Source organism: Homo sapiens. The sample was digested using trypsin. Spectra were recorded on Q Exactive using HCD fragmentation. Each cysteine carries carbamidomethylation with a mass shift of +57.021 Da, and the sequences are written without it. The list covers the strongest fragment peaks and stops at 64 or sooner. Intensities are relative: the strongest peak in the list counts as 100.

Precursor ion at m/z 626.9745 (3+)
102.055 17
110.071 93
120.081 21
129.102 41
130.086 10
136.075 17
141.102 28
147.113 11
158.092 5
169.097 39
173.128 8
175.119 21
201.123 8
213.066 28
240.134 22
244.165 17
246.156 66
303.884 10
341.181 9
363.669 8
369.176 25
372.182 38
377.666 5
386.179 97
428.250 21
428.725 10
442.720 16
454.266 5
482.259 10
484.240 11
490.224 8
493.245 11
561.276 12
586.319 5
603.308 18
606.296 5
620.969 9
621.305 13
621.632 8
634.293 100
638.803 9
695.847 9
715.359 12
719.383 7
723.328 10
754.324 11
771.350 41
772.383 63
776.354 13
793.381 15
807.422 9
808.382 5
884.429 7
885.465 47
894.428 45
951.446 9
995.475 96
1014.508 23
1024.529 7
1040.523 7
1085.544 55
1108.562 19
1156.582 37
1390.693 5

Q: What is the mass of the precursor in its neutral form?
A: Using (m/z − 1.00728) × 3, the mass is 1877.902 Da.

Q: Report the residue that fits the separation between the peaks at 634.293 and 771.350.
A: Here the gap is 137.057, a match for histidine (H) with its residue mass of 137.059.

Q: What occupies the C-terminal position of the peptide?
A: Arginine, i.e. R.

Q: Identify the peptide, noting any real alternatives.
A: {"RDTFNHLTTW(kyn)LEDAR": "high"}

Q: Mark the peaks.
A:
b5: 634.293
b6(2+): 386.179
y8: 995.475
H immonium: 110.071
y2: 246.156
y7: 894.428
b6: 771.350
F immonium: 120.081
y1: 175.119
y9: 1108.562
y5: 603.308
E immonium: 102.055
b7(2+): 442.720
y6: 793.381
p-H2O(3+) isotope: 621.305
y6-NH3: 776.354
b8-H2O(2+): 484.240
b6-NH3: 754.324
b8(2+): 493.245
p-H2O(3+): 620.969
b10(2+): 638.803
y4: 490.224
b7: 884.429
y1-NH3: 158.092
b6-NH3(2+): 377.666
a5: 606.296
b13-H2O(2+): 808.382

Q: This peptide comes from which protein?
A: Ras-related protein Rab-2A (RAB2A, P61019), residues 91 to 105.